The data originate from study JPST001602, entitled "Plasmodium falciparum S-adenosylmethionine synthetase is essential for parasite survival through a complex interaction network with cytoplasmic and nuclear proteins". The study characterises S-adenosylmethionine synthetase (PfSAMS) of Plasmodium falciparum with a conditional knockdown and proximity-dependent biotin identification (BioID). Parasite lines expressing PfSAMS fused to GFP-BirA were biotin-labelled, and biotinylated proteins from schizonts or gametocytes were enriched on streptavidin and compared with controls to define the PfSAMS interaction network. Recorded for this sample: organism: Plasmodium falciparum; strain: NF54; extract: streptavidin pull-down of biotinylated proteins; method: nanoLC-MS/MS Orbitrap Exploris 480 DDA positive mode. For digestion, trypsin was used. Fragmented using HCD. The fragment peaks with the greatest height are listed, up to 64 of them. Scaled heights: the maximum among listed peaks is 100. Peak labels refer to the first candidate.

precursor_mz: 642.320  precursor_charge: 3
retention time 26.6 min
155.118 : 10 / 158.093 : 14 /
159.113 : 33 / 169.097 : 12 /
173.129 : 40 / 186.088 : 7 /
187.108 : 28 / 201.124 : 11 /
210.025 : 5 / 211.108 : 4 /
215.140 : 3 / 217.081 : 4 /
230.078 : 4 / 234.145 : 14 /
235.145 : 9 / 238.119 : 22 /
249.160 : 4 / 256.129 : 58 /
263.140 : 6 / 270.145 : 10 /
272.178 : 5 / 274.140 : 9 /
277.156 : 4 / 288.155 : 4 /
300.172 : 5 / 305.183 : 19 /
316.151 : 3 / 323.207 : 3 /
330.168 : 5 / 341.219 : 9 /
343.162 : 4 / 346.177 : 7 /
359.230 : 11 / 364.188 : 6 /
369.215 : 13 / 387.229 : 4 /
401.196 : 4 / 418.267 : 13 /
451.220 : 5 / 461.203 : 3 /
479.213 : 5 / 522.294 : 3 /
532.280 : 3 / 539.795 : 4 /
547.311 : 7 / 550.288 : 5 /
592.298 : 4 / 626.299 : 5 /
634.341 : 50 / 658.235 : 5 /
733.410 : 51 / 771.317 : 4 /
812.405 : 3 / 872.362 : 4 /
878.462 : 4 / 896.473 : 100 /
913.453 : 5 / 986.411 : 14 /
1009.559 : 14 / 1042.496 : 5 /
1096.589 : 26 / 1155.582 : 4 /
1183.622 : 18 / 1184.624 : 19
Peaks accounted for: 626.299 = y(5), 812.405 = y(7), 913.453 = y(8), 1042.496 = y(9), 1155.582 = y(10), 186.088 = b(2), 158.093 = a(2)
Leading candidate: NALDNLELETSVHNNNK
Certainty: fairly high
Calculated monoisotopic mass: 1923.9286 Da
Bonds covered: 6 of 16
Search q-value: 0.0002
Order not fixed by the main ion series: N1-A2, L3-E7, S11-V12, H13-K17
Probable second peptide in the scan: VSSIYVSEIASK, 2+, precursor 641.85. Ions: 187.108 = b(2), 234.145 = y(2), 274.140 = b(3), 305.183 = y(3), 418.267 = y(4), 547.311 = y(5), 550.288 = b(5), 634.341 = y(6), 733.410 = y(7), 896.473 = y(8), 1009.559 = y(9), 1096.589 = y(10), 1183.622 = y(11)